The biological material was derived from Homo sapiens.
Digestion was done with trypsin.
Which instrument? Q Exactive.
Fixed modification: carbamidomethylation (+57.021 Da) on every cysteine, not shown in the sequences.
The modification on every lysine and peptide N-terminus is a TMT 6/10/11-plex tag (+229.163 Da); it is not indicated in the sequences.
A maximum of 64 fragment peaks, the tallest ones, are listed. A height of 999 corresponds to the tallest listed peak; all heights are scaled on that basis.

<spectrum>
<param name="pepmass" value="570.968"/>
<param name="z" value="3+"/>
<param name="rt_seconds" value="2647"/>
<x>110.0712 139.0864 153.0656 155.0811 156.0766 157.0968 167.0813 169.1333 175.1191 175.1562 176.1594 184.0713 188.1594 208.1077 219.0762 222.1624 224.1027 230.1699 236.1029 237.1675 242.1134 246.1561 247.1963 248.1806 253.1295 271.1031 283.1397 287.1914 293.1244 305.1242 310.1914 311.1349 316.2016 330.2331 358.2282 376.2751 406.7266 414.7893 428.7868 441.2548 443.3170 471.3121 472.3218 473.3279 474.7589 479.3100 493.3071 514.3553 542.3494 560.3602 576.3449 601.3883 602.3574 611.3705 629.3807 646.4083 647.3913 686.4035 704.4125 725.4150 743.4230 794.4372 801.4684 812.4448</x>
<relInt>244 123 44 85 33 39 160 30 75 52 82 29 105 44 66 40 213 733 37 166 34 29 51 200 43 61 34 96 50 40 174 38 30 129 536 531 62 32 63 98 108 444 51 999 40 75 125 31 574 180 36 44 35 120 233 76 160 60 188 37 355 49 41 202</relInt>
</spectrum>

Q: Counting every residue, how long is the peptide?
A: Residues: 12.

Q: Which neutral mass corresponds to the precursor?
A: Computed: 1709.882 Da. Method: (m/z − 1.00728) × 3.

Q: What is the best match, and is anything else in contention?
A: QIASNS(+79.97)PGSSPK
P(correct): 0.99
Next best: n/a

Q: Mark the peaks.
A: y1 at 376.2751, y2 at 473.3279, y2++ at 237.1675, y3 at 560.3602, y4 at 647.3913, y5 at 704.4125, y6 at 801.4684, b1 at 358.2282, b2 at 471.3121, b3 at 542.3494, b4 at 629.3807, b5 at 743.4230, y5-H2O at 686.4035, b4-H2O at 611.3705, b5-H2O at 725.4150, b6-H3PO4 at 812.4448, a1 at 330.2331, a2 at 443.3170, a3 at 514.3553, a4 at 601.3883, internal-PG at 155.0811, internal-PGS-H2O at 224.1027, internal-PGS at 242.1134, tag ion at 230.1699

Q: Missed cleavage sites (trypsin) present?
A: None were missed.

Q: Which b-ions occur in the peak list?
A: b1, b2, b3, b4 and b5.